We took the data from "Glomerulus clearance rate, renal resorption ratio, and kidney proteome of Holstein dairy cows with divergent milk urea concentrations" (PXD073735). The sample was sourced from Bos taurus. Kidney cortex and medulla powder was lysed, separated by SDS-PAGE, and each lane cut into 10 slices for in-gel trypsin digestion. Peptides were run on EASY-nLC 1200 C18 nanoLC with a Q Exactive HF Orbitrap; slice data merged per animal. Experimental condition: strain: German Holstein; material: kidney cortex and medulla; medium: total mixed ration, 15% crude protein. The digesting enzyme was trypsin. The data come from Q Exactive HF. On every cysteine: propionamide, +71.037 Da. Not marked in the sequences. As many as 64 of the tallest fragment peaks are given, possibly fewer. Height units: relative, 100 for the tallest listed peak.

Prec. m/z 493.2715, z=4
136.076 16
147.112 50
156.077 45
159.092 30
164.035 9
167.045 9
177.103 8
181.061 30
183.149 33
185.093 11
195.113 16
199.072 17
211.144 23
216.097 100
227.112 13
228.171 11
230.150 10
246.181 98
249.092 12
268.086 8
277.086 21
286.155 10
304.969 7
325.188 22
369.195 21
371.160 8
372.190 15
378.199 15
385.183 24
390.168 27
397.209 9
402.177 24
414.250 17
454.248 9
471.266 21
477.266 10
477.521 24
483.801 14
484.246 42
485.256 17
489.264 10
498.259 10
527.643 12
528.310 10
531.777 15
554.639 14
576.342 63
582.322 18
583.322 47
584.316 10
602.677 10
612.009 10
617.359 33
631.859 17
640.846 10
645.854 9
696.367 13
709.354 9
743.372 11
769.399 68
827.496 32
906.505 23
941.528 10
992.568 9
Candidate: M(ox)EIATKEPLNPIKQDVK
Probability: 99%
PTMs: oxidation on M1 | Chemical formula: C86H148N22O28S | Error: +0.8 ppm | Matched intensity: 35% | Protein: inorganic diphosphatase (PPA2, A0A3Q1LXA8) | Residues whose order the peaks leave open: M1-E2, A4-E7, P8-L9, P11-I12, Q14-D15
Peaks accounted for:
m/z 147.112: y1
m/z 228.171: y2-H2O
m/z 246.181: y2
m/z 249.092: a2
m/z 277.086: b2
m/z 325.188: int(PLN)
m/z 390.168: b3
m/z 397.209: b4-CH4SO
m/z 414.250: y7++
m/z 471.266: y8++
m/z 489.264: y4
m/z 527.643: y14+++
m/z 576.342: y10++
m/z 582.322: int(PIKQD)
m/z 617.359: y5
m/z 631.859: y11-H2O++
m/z 827.496: y7
m/z 941.528: y8